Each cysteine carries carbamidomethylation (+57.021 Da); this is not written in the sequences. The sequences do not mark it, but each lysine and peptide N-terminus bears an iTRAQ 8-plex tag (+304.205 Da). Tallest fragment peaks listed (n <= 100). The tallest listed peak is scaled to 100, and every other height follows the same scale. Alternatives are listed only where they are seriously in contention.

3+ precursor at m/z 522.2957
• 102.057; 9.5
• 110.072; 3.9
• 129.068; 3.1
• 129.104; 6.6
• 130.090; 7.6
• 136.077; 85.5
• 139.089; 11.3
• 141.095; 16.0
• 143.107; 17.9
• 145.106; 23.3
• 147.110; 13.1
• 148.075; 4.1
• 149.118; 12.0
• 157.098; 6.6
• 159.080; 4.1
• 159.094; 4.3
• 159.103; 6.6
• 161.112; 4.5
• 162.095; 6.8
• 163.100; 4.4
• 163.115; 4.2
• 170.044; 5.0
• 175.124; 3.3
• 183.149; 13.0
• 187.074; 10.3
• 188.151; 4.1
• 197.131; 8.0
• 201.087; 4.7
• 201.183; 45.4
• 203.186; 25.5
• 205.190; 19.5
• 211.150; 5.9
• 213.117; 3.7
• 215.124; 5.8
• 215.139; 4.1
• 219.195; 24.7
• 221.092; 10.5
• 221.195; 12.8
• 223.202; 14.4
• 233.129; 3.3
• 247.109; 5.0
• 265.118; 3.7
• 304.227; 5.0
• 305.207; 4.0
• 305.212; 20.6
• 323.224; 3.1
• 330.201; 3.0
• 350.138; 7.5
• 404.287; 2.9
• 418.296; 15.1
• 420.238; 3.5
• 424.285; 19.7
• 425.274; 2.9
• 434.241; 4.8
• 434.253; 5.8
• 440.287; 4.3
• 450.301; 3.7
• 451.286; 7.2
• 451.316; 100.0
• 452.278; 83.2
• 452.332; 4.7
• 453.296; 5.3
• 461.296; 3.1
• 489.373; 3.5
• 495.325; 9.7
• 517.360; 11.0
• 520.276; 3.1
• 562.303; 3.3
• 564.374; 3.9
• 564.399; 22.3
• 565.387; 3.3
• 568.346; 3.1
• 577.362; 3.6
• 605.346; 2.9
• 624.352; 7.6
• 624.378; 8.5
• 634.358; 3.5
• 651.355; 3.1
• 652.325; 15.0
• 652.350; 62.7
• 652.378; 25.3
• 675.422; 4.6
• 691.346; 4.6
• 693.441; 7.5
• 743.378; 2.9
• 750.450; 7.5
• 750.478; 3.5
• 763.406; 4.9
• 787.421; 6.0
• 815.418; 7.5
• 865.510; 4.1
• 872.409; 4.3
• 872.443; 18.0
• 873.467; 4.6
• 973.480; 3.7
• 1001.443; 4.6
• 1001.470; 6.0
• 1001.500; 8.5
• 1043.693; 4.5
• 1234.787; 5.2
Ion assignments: 451.32: y_1 +K, 564.40: y_2 +I, 693.44: y_3 +E, 452.28: b_1 +F, 652.35: b_3 +AE, 815.42: b_4 +Y, 872.44: b_5 +G, 1001.47: b_6 +E, 675.42: y_3-18, 424.29: a_1, 495.33: a_2, 787.42: a_4, 201.09: AE internal, 221.09: YG internal, 136.08: immonium Y, 305.21: whole tag
Ranking: {"FAEYGEIK": "99%"}
Chemical formula: C59[13C]14H113N15[15N]2O20
Monoisotopic mass: 1563.8758 Da
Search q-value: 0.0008
Source protein: RNA-binding protein 8A (RBM8A, A0ABI7YK54)
Location: 97-104
Organism: Felis catus
Precursor neutral mass: 1563.865 Da

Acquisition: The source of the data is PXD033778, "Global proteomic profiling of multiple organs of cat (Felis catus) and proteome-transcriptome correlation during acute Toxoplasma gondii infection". Sample origin: Felis catus. Sample details: time: 7 days post-infection. Proteolysis was carried out with trypsin. Measurements were performed with TripleTOF 5600 as the instrument.